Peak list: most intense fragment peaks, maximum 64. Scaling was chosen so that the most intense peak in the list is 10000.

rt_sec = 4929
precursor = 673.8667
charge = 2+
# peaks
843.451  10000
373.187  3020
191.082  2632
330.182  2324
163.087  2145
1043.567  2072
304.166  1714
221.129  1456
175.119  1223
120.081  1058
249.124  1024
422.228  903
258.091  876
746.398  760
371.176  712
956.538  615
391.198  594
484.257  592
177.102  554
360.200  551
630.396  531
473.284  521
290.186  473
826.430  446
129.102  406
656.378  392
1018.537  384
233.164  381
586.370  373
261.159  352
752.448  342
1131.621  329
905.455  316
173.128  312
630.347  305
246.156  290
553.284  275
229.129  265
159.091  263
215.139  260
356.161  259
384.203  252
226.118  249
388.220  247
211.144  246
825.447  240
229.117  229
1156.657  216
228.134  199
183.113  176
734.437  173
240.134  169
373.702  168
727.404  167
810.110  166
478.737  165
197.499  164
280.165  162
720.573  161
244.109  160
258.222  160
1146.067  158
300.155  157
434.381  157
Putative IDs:
- (+43.01)-FLSLPC(+57.02)ILNAR | 99%
Theoretical neutral mass: 1345.7176 Da; Precursor error: +0.9 ppm; Matched intensity: 69%; From protein: L-lactate dehydrogenase B chain (LDHB, P07195); Protein's organism: Homo sapiens; Order not shown by the fragments: none
Annotated peaks:
m/z 120.081: imm(F)
m/z 163.087: a1
m/z 175.119: y1
m/z 191.082: b1
m/z 211.144: int LP
m/z 228.134: int LN
m/z 229.129: y2-NH3
m/z 246.156: y2
m/z 258.091: int PC(+57.02)
m/z 304.166: b2
m/z 360.200: y3
m/z 371.176: int LPC(+57.02)
m/z 373.187: b3-H2O
m/z 373.702: y6 2+
m/z 391.198: b3
m/z 422.228: y7 2+
m/z 473.284: y4
m/z 484.257: int LPC(+57.02)I
m/z 586.370: y5
m/z 746.398: y6
m/z 826.430: y7-NH3
m/z 843.451: y7
m/z 956.538: y8
m/z 1043.567: y9
m/z 1156.657: y10

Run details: Sample organism: Homo sapiens. Recorded for this sample: clinical group: histologically normal; time: adult; material: monocytes; extract: basic reversed-phase peptide fractionation; method: basic reversed-phase fractionation, LTQ Orbitrap Elite; fraction: 07. The experiment used HCD for fragmentation.